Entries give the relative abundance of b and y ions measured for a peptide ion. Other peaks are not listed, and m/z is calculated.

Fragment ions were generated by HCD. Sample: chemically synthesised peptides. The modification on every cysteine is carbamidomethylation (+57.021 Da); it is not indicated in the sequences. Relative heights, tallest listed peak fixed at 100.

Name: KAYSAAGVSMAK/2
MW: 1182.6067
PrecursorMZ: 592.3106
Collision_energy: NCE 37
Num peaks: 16
147.113 100 y(1)
200.139 32 b(2)
218.150 50 y(2)
349.190 23 y(3)
363.203 18 b(3)
436.222 59 y(4)
521.272 23 b(5)
592.312 95 y(6)
649.330 18 b(7)
663.349 36 y(7)
734.387 18 y(8)
821.419 50 y(9)
835.431 27 b(9)
966.471 14 b(10)
984.482 41 y(10)
1055.519 32 y(11)

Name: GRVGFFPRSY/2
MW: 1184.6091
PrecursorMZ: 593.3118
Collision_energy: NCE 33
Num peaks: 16
182.081 19 y(1)
214.130 36 b(2)
269.113 21 y(2)
313.198 5 b(3)
370.220 3 b(4)
425.214 3 y(3)
459.259 60 b(8)^2
502.775 22 b(9)^2
517.288 25 b(5)
522.267 45 y(4)
564.801 6 y(9)^2
664.357 98 b(6)
669.336 36 y(5)
816.404 20 y(6)
873.425 100 y(7)
972.494 75 y(8)

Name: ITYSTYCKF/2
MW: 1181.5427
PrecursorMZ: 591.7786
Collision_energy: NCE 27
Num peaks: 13
166.086 5 y(1)
215.139 39 b(2)
294.181 9 y(2)
454.212 12 y(3)
465.234 2 b(4)
484.713 10 y(7)^2
535.237 2 y(8)^2
617.275 11 y(4)
718.323 16 y(5)
805.355 44 y(6)
968.418 100 y(7)
1017.471 1 b(8)
1069.466 47 y(8)

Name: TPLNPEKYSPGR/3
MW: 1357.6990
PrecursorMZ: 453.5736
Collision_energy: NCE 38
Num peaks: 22
165.100 6 y(3)^2
175.119 21 y(1)
199.108 25 b(2)
232.140 7 y(2)
329.193 50 y(3)
354.195 7 y(6)^2
416.225 68 y(4)
418.717 3 y(7)^2
426.235 11 b(4)
467.243 37 y(8)^2
515.764 7 b(9)^2
523.287 4 b(5)
524.265 10 y(9)^2
579.289 100 y(5)
580.807 3 y(10)^2
629.333 2 y(11)^2
652.330 1 b(6)
707.383 44 y(6)
836.426 18 y(7)
933.479 41 y(8)
1047.522 7 y(9)
1160.606 1 y(10)

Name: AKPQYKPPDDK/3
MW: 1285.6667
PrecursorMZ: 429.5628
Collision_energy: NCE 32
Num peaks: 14
147.113 21 y(1)
200.139 14 b(2)
262.140 44 y(2)
286.140 9 y(5)^2
377.167 4 y(3)
474.219 20 y(4)
495.748 3 y(8)^2
513.274 2 b(9)^2
544.275 47 y(9)^2
571.272 100 y(5)
608.322 2 y(10)^2
699.367 11 y(6)
862.430 21 y(7)
990.489 5 y(8)

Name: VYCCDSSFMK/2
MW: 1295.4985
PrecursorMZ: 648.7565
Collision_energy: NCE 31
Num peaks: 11
147.113 17 y(1)
263.139 20 b(2)
278.153 10 y(2)
423.170 6 b(3)
425.222 10 y(3)
512.254 10 y(4)
517.691 30 y(8)^2
714.313 24 y(6)
874.343 63 y(7)
1034.374 100 y(8)
1197.437 17 y(9)